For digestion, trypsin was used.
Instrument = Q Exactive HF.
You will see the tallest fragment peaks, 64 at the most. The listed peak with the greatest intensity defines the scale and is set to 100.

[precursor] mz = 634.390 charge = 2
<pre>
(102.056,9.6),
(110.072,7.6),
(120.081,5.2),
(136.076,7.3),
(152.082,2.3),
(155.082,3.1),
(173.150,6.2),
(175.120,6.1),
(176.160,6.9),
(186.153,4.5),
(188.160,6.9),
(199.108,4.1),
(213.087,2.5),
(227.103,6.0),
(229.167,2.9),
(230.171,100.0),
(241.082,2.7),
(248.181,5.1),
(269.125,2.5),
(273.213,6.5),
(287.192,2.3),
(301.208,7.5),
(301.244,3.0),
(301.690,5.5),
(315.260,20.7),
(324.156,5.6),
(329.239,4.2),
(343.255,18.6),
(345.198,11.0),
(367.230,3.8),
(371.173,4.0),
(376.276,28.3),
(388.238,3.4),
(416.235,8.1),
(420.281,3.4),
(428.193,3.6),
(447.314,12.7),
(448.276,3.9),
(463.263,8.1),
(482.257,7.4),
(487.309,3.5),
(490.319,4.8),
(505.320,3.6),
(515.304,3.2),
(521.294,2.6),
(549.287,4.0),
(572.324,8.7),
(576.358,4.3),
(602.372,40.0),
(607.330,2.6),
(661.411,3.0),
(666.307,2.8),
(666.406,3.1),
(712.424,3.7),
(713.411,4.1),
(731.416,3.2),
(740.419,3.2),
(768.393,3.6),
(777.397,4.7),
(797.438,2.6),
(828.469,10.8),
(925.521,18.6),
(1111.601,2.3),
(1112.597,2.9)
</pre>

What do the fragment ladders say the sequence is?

The precursor m/z of 634.390 at charge 2+ translates to a neutral mass of 1266.765 Da.

The y ions, taken from the C-terminus, build up from water plus a proton (19.018):
y1 376.276: +357.258 = K(+229.16)
y2 505.320: +129.044 = E
y3 602.372: +97.052 = P
y4 731.416: +129.044 = E
y5 828.469: +97.053 = P
y6 925.521: +97.052 = P
Remainder from the last y ion to MH+: 342.25 = L/I with the terminal +229.16

b ladder, starting at 1.007 for a proton, read from the N-terminus:
b1 343.255: +342.248 = L/I with the terminal +229.16
b ion 666.406: +323.151 = a gap, perhaps H + W
Whole peptide (MH+, less water) minus the last b ion: 583.36 = a gap (residues unknown)

The spectrum matches [+229.1629]-LPPEPEK[+229.1629], whose calculated mass is 1266.759 Da. The steps do not tell L from I, so the letters chosen there are not shown by the ladders.

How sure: 99%
Interpreted peaks:
230.17: tag ion
602.37: y3
376.28: y1
315.26: a1
925.52: y6
343.26: b1
828.47: y5
102.06: imm E
463.26: y6 2+
324.16: internal-PPE
713.41: y4-H2O
505.32: y2
487.31: y2-H2O
731.42: y4
666.41: b4